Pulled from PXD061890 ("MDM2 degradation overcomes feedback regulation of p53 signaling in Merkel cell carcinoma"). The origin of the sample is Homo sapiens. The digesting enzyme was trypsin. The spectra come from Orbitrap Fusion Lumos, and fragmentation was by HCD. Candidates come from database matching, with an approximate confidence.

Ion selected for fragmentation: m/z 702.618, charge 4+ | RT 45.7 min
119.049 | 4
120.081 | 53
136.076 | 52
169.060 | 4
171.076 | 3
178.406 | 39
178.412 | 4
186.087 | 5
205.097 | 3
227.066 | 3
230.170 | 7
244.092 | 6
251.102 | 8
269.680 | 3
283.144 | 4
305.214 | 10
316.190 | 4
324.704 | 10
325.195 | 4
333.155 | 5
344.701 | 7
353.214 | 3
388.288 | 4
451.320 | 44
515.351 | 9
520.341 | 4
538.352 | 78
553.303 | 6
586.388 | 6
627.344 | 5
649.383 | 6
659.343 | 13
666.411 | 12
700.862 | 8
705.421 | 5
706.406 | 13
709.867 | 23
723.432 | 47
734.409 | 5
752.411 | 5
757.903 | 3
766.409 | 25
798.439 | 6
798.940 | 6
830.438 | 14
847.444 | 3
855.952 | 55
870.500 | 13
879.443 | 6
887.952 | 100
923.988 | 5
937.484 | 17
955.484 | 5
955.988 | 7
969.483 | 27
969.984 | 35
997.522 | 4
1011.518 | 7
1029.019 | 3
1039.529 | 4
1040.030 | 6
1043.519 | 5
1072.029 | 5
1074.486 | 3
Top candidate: (tmtpro)-PLADTM(ox)RPDTLQDYFGQSK(tmtpro)
Est. probability: 99%
Other possibilities: none in contention
Modified residues: a TMTpro tag on the N-terminus, oxidation on M6 and a TMTpro tag on K19; Molecular formula: C111[13C]14H197N27[15N]4O39S; Matched intensity: 72%; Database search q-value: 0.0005; Residues whose order the peaks leave open: P1-L2, D4-R7, P8-D9
Ions assigned: 451.320 = y1+ | 538.352 = y2+ | 269.680 = y2++ | 666.411 = y3+ | 723.432 = y4+ | 870.500 = y5+ | 515.351 = b2+ | 586.388 = b3+ | 553.303 = b7++ | 659.343 = b9++ | 709.867 = b10++ | 766.409 = b11++ | 830.438 = b12++ | 887.952 = b13++ | 969.483 = b14++ | 520.341 = y2-H2O+ | 649.383 = y3-NH3+ | 324.704 = y3-H2O++ | 325.195 = y3-NH3++ | 705.421 = y4-H2O+ | 706.406 = y4-NH3+ | 353.214 = y4-H2O++ | 700.862 = b10-H2O++ | 757.903 = b11-NH3++ | 879.443 = b13-NH3++ | 186.087 = internal GQ | 205.097 = internal FG | 244.092 = internal QD | 333.155 = internal FGQ | 120.081 = immonium F | 136.076 = immonium Y | 305.214 = cleaved tag | 969.984 = b14++ 13C